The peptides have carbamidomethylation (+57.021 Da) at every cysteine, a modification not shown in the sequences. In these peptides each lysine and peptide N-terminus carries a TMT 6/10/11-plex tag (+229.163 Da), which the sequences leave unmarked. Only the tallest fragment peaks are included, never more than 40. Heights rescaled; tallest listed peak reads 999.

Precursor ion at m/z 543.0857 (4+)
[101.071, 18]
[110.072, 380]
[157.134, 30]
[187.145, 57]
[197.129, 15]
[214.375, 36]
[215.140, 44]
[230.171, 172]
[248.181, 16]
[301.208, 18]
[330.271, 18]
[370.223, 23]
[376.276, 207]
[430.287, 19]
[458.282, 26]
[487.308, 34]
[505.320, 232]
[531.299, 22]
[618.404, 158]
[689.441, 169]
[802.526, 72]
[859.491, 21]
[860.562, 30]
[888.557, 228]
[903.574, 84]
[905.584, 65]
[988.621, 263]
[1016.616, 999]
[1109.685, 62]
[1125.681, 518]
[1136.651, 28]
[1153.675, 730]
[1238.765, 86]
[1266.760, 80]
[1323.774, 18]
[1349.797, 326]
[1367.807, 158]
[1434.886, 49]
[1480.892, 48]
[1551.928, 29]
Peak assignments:
ion	m/z
y1	376.276
y2	505.320
y3	618.404
y4	689.441
y5	802.526
y6	903.574
b1	301.208
b3	531.299
b4	888.557
b5	1016.616
b6	1153.675
b7	1266.760
b8	1367.807
b9	1480.892
b10	1551.928
y2-H2O	487.308
b6-NH3	1136.651
b8-H2O	1349.797
a4	860.562
a5	988.621
a6	1125.681
a7	1238.765
int(IT-CO)	187.145
int(IT-H2O)	197.129
int(IT)	215.140
imm(Q)	101.071
imm(H)	110.072
whole tag	230.171
Shortlist:
1) ATEKQHITLALEK 99%
Molecular formula: C89[13C]12H172N21[15N]3O27
Theoretical neutral mass: 2168.3137 Da
Error: -0.0 ppm
Bond coverage: 11 of 12
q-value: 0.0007
Residues the ladder does not order: T2-E3

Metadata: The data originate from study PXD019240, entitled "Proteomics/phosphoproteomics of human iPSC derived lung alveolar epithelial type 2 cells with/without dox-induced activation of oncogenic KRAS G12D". organism=Homo sapiens. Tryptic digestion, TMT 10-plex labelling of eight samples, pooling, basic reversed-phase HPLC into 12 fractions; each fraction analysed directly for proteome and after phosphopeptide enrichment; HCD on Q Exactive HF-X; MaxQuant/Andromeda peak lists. Enzymatic digestion was performed using trypsin. The instrument used was Q Exactive HF-X. Charge deconvolution was applied to those fragments whose charge was readable.